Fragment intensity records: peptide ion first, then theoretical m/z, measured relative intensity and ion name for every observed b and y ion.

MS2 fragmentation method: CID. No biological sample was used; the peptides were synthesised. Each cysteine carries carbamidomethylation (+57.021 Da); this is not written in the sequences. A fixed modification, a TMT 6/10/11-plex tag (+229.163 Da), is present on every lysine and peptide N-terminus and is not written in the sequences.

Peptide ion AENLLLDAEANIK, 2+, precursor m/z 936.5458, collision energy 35
301.207=5.0 = b1 / 376.276=34.0 = y1 /
430.250=15.0 = b2 / 489.360=12.0 = y2 /
544.293=27.0 = b3 / 603.403=15.0 = y3 /
657.377=44.0 = b4 / 674.440=34.0 = y4 /
721.924=1.0 = y11(2+) / 770.461=56.0 = b5 /
786.446=2.0 = y12(2+) / 803.482=15.0 = y5 /
874.520=96.0 = y6 / 883.545=36.0 = b6 /
989.547=42.0 = y7 / 998.572=100.0 = b7 /
1069.609=15.0 = b8 / 1102.631=41.0 = y8 /
1198.652=25.0 = b9 / 1215.715=27.0 = y9 /
1269.689=10.0 = b10 / 1328.799=8.0 = y10 /
1383.732=13.0 = b11 / 1442.842=11.0 = y11 /
1496.816=18.0 = b12 / 1571.884=5.0 = y12

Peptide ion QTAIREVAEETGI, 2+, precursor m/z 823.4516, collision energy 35
290.171=2.0 = y3 / 358.229=10.0 = b1 /
459.276=5.0 = b2 / 464.774=10.0 = b6(2+) /
502.256=2.0 = y9(2+) / 514.309=9.0 = b7(2+) /
530.314=11.0 = b3 / 549.827=16.0 = b8(2+) /
558.798=2.0 = y10(2+) / 594.317=2.0 = y11(2+) /
614.348=55.0 = b9(2+) / 643.398=11.0 = b4 /
644.841=5.0 = y12(2+) / 678.870=100.0 = b10(2+) /
729.393=58.0 = b11(2+) / 757.904=65.0 = b12(2+) /
799.499=4.0 = b5 / 928.541=5.0 = b6 /
1003.505=6.0 = y9 / 1027.610=9.0 = b7 /
1098.647=9.0 = b8 / 1116.589=5.0 = y10 /
1187.627=7.0 = y11 / 1227.689=9.0 = b9 /
1288.674=14.0 = y12 / 1356.732=7.0 = b10

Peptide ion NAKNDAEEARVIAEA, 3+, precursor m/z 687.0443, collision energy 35
344.213=4.0 = b1 / 386.758=5.0 = b3(2+) /
415.250=2.0 = b2 / 429.738=1.0 = y8(2+) /
443.779=4.0 = b4(2+) / 494.259=1.0 = y9(2+) /
501.293=100.0 = b5(2+) / 502.287=59.0 = y5 /
536.811=10.0 = b6(2+) / 587.291=6.0 = y11(2+) /
601.333=17.0 = b7(2+) / 644.312=1.0 = y12(2+) /
665.854=48.0 = b8(2+) / 701.372=6.0 = b9(2+) /
729.425=30.0 = y7 / 772.508=4.0 = b3 /
779.423=3.0 = b10(2+) / 822.941=6.0 = y13(2+) /
828.957=3.0 = b11(2+) / 858.468=20.0 = y8 /
885.499=8.0 = b12(2+) / 886.551=2.0 = b4 /
921.018=8.0 = b13(2+) / 985.539=4.0 = b14(2+) /
987.511=6.0 = y9 / 1001.578=1.0 = b5 /
1058.548=49.0 = y10 / 1173.575=3.0 = y11 /
1287.618=2.0 = y12

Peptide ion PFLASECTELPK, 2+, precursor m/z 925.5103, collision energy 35
376.276=17.0 = y1 / 473.328=100.0 = y2 /
474.291=39.0 = b2 / 586.413=25.0 = y3 /
587.375=37.0 = b3 / 658.413=32.0 = b4 /
715.455=8.0 = y4 / 745.445=13.0 = b5 /
816.503=14.0 = y5 / 874.487=22.0 = b6 /
976.534=19.0 = y6 / 1034.518=13.0 = b7 /
1105.576=7.0 = y7 / 1135.566=7.0 = b8 /
1192.608=25.0 = y8 / 1263.645=24.0 = y9 /
1264.608=62.0 = b9 / 1377.692=72.0 = b10 /
1474.745=2.0 = b11 / 1523.798=2.0 = y11

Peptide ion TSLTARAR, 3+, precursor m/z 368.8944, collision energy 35
175.119=57.4 = y1 / 201.632=7.4 = y3(2+) /
237.151=25.9 = y4(2+) / 246.156=29.6 = y2 /
287.675=14.8 = y5(2+) / 331.218=16.7 = b1 /
344.217=13.0 = y6(2+) / 387.733=29.6 = y7(2+) /
402.257=11.1 = y3 / 418.250=100.0 = b2 /
430.264=96.3 = b6(2+) / 465.782=35.2 = b7(2+) /
473.294=51.9 = y4 / 531.334=85.2 = b3 /
574.342=7.4 = y5 / 632.382=16.7 = b4 /
703.419=5.6 = b5 / 774.458=1.9 = y7

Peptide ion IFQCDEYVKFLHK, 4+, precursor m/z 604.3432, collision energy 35
257.171=18.0 = y2(2+) / 313.713=4.0 = y3(2+) /
343.254=7.0 = b1 / 376.276=29.0 = y1 /
377.587=8.0 = y5(3+) / 387.247=7.0 = y4(2+) /
410.609=2.0 = y6(3+) / 464.964=18.0 = y7(3+) /
490.323=13.0 = b2 / 507.978=40.0 = y8(3+) /
513.335=100.0 = y2 / 546.320=3.0 = y9(3+) /
565.876=42.0 = y5(2+) / 615.410=19.0 = y6(2+) /
618.381=28.0 = b3 / 626.419=12.0 = y3 /
680.366=17.0 = b12(3+) / 691.373=6.0 = y12(3+) /
696.942=28.0 = y7(2+) / 761.463=4.0 = y8(2+) /
773.487=10.0 = y4 / 778.412=10.0 = b4 /
818.977=11.0 = y9(2+) / 821.439=23.0 = b9(2+) /
893.439=18.0 = b5 / 894.973=30.0 = b10(2+) /
898.992=4.0 = y10(2+) / 951.515=37.0 = b11(2+) /
1022.481=26.0 = b6 / 1185.545=5.0 = b7 /
1284.613=1.0 = b8

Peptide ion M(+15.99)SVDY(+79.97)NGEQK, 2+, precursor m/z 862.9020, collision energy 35
376.276=49.0 = y1 / 377.206=22.0 = b1 /
402.724=1.0 = y5(2+) / 464.238=15.0 = b2 /
504.334=53.0 = y2 / 524.239=6.0 = y6(2+) /
563.306=17.0 = b3 / 581.753=4.0 = y7(2+) /
631.287=3.0 = y8(2+) / 633.377=23.0 = y3 /
674.803=7.0 = y9(2+) / 678.333=70.0 = b4 /
690.398=22.0 = y4 / 804.441=27.0 = y5 /
921.363=8.0 = b5 / 1035.406=12.0 = b6 /
1047.471=100.0 = y6 / 1092.427=7.0 = b7 /
1162.498=40.0 = y7 / 1221.470=31.0 = b8 /
1261.566=15.0 = y8 / 1348.598=38.0 = y9 /
1349.528=41.0 = b9

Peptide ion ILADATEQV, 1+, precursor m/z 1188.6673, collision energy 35
343.254=4.0 = b1 / 456.338=14.0 = b2 /
527.375=18.0 = b3 / 642.402=90.0 = b4 /
713.440=34.0 = b5 / 814.487=38.0 = b6 /
846.420=4.0 = y8 / 943.530=80.0 = b7 /
1071.588=100.0 = b8